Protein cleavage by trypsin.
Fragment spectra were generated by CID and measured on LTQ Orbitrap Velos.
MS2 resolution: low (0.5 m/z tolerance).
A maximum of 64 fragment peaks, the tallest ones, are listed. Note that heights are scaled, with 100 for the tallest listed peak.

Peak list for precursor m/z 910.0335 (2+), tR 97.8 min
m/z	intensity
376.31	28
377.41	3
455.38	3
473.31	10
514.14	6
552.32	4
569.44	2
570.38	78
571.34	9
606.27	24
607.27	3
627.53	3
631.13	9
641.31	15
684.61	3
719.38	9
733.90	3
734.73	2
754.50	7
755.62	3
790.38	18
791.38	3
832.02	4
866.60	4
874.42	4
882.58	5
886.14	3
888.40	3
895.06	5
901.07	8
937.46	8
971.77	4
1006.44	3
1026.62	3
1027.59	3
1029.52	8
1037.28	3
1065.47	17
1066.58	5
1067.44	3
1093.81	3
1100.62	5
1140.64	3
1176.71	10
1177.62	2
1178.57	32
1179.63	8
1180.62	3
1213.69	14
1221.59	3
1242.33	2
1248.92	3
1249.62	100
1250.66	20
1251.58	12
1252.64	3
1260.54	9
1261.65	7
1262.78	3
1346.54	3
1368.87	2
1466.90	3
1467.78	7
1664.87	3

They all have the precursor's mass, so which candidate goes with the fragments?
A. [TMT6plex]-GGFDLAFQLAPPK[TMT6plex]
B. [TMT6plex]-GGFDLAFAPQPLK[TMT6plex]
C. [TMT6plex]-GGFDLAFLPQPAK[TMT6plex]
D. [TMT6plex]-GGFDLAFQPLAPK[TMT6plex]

A, sequence [TMT6plex]-GGFDLAFQLAPPK[TMT6plex]. Matched b and y fragment ions: 17 for A, 10 for B, 10 for C and 14 for D.

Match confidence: 0.99
Explained peaks: y1 = 376.31, y2 = 473.31, y3 = 570.38, y4 = 641.31, y5 = 754.50, y6 = 882.58, y7 = 1029.52, y8 = 1100.62, y9 = 1213.69, b4 = 606.27, b5 = 719.38, b6 = 790.38, b7 = 937.46, b8 = 1065.47, b9 = 1178.57, b10 = 1249.62, y3-H2O = 552.32, precursor-H2O(2+) = 901.07, y1 isotope = 377.41, y3 isotope = 571.34, b4 isotope = 607.27, y5 isotope = 755.62, b6 isotope = 791.38, b8 isotope = 1066.58, b9 isotope = 1179.63, b10 isotope = 1250.66